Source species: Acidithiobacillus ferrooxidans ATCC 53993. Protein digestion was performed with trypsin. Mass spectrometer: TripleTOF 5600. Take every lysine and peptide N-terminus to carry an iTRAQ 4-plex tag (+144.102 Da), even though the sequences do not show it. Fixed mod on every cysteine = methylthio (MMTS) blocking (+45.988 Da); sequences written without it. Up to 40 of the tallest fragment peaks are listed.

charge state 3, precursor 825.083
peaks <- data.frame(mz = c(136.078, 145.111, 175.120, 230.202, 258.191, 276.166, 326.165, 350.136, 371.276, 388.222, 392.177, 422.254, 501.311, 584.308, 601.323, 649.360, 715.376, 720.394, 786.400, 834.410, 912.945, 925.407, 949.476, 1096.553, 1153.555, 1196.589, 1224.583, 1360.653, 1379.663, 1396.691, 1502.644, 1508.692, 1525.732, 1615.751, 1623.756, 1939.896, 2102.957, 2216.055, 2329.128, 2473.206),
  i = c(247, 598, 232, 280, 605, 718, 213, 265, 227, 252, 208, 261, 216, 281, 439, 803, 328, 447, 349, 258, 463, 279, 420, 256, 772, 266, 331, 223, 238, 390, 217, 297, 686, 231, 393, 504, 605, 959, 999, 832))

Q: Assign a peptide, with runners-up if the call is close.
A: LLYDAIDESRGFYANPVETR
ID confidence: confident, 99%

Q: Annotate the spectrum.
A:
136.078 → immonium Y
175.120 → y1
230.202 → a1
258.191 → b1
276.166 → y2
371.276 → b2
392.177 → int LYD
584.308 → y5-NH3
601.323 → y5
649.360 → b4
715.376 → y6
720.394 → b5
786.400 → y7
912.945 → y16^2+
949.476 → y8
1096.553 → y9
1153.555 → y10
1379.663 → y12-NH3
1396.691 → y12
1508.692 → y13-NH3
1525.732 → y13
1623.756 → y14-NH3
1939.896 → y17
2102.957 → y18
2216.055 → y19

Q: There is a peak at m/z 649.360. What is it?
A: That peak, m/z 649.360, is b4: the first 4 residues (LLYD), charge 1+.

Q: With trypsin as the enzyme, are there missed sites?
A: Cleavage was missed after R10, for a total of 1.

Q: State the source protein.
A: Phosphoserine aminotransferase (serC, B5EPR5), residues 274 to 293.

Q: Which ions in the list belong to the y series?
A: y1, y2, y5, y6, y7, y8, y9, y10, y12, y13, y16, y17, y18 and y19.